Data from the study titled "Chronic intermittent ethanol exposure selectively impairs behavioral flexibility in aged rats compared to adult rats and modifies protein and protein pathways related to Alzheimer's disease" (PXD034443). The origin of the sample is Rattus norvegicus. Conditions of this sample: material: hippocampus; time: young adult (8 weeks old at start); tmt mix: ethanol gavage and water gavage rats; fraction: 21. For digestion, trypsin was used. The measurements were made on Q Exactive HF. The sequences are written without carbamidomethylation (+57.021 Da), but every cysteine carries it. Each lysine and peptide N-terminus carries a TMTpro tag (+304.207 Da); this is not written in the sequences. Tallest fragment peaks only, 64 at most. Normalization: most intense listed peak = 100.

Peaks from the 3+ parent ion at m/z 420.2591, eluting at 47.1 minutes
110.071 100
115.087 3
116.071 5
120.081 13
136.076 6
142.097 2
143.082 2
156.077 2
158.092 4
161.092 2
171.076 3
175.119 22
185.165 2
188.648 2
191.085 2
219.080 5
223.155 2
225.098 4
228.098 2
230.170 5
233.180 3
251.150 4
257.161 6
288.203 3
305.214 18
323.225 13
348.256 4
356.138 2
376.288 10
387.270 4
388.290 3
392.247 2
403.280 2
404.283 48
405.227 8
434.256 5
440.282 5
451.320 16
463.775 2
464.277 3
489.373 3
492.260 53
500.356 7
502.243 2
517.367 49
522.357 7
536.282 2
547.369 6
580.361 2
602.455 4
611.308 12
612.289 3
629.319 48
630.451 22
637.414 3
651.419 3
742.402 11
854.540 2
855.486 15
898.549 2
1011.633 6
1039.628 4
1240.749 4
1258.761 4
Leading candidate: VLLHSMVR
ID confidence: very strong
Molecular formula: C50[13C]7H100N14[15N]2O13S | Calculated monoisotopic mass: 1257.7552 Da | Explained intensity: 74% | Cleavages seen: 6 of 7 | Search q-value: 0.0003 | Source protein: Valine--tRNA ligase, mitochondrial (Vars2, Q6MG21) | Protein positions: 646-653 | Species: Rattus norvegicus | Residues the ladder does not order: M6-V7
Fragment annotation:
110.071 100 imm H
115.087 3 none
116.071 5 none
120.081 13 none
136.076 6 none
142.097 2 none
143.082 2 none
156.077 2 none
158.092 4 y1-17
161.092 2 none
171.076 3 none
175.119 22 y1
185.165 2 none
188.648 2 none
191.085 2 SM-28 internal
219.080 5 SM internal
223.155 2 LH-28 internal
225.098 4 HS internal
228.098 2 none
230.170 5 none
233.180 3 none
251.150 4 LH internal
257.161 6 y2-17
288.203 3 none
305.214 18 intact tag
323.225 13 none
348.256 4 none
356.138 2 HSM internal
376.288 10 a1
387.270 4 none
388.290 3 none
392.247 2 none
403.280 2 none
404.283 48 b1
405.227 8 y3
434.256 5 none
440.282 5 none
451.320 16 none
463.775 2 none
464.277 3 none
489.373 3 a2
492.260 53 y4
500.356 7 none
502.243 2 none
517.367 49 b2
522.357 7 none
536.282 2 none
547.369 6 none
580.361 2 none
602.455 4 a3
611.308 12 y5-18
612.289 3 y5-17
629.319 48 y5
630.451 22 b3
637.414 3 none
651.419 3 none
742.402 11 y6
854.540 2 b5
855.486 15 y7
898.549 2 none
1011.633 6 none
1039.628 4 none
1240.749 4 none
1258.761 4 prec